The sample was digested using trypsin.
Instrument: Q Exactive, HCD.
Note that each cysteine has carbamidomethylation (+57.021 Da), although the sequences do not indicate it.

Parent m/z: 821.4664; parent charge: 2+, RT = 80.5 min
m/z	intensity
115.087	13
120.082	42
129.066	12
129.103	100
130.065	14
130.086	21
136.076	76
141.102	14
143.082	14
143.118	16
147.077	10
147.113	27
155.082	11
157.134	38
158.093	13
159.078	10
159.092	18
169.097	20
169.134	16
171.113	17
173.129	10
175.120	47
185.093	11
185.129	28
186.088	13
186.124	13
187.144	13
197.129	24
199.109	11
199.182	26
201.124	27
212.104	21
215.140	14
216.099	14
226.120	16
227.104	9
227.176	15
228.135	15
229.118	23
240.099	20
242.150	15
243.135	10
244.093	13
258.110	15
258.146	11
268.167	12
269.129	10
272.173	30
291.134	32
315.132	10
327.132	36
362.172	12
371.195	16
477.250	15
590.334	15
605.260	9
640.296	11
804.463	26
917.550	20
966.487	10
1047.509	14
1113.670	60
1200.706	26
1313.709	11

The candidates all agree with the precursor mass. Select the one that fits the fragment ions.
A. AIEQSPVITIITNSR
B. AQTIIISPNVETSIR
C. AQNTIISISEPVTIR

Result: A, AIEQSPVITIITNSR.

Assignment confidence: 99%
Fragment assignments: 157.13: a2; 158.09: y1-NH3; 175.12: y1; 185.13: b2; 371.20: internal-IEQ; 477.25: y4; 590.33: y5; 804.46: y7; 917.55: y8; 1113.67: y10; 1200.71: y11